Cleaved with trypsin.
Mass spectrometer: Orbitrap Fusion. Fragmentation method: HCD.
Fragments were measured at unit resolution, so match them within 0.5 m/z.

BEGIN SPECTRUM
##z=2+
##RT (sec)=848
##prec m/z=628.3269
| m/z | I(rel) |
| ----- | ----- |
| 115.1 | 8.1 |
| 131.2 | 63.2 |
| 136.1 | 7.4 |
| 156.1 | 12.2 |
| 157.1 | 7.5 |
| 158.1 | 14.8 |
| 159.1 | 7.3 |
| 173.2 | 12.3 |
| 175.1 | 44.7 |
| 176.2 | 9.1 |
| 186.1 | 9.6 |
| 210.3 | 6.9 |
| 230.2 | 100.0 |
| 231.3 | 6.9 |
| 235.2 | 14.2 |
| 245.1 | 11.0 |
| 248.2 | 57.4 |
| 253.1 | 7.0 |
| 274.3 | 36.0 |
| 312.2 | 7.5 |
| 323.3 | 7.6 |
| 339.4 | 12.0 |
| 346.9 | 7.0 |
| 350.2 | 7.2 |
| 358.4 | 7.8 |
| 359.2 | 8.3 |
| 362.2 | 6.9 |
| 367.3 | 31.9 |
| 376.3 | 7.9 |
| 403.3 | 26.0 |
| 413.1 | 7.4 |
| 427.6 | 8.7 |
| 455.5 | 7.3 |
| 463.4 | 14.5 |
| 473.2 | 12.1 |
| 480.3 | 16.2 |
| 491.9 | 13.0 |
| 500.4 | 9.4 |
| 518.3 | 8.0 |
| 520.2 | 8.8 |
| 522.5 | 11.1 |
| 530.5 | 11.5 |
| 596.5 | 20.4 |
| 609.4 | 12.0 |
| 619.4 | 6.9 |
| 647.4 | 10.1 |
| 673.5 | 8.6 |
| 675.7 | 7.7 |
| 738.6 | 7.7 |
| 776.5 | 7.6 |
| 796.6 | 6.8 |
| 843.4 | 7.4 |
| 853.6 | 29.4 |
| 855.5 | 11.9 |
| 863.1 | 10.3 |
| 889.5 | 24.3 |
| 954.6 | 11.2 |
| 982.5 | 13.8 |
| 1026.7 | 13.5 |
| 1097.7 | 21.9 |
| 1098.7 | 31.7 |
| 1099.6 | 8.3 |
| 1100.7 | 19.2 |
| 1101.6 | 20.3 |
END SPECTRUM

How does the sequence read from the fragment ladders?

Neutral precursor mass: 1254.639 Da, from m/z 628.3269 at charge 2+.

The y series is read from the C-terminus and starts from water plus a proton (19.018):
y1 175.1: +156.1 = R
y2 274.3: +99.2 = V
y3 403.3: +129.0 = E
y4 518.3: +115.0 = D
y5 647.4: +129.1 = E
y6 776.5: +129.1 = E
y7 889.5: +113.0 = L/I
From the last y ion to the intact peptide (MH+): 366.1 = H with the terminal +229.16

b series, read from the N-terminus, beginning at a proton (1.007):
b1 367.3: +366.3 = H with the terminal +229.16
b2 480.3: +113.0 = L/I
b3 609.4: +129.1 = E
b4 738.6: +129.2 = E
b5 853.6: +115.0 = D
b6 982.5: +128.9 = E
Whole peptide (MH+, less water) minus the last b ion: 255.1 = possibly R + V

matched_peptide = [TMT6plex]-HIEEDEVR; calculated_mass = 1254.641 Da. Telling L from I takes more than these masses.

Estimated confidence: high, 99%
Matched peaks: 175.1 is y1; 274.3 is y2; 339.4 is a1; 367.3 is b1; 403.3 is y3; 480.3 is b2; 491.9 is b6++; 518.3 is y4; 609.4 is b3; 619.4 is p-H2O++; 647.4 is y5; 738.6 is b4; 776.5 is y6; 853.6 is b5; 889.5 is y7; 954.6 is a6; 982.5 is b6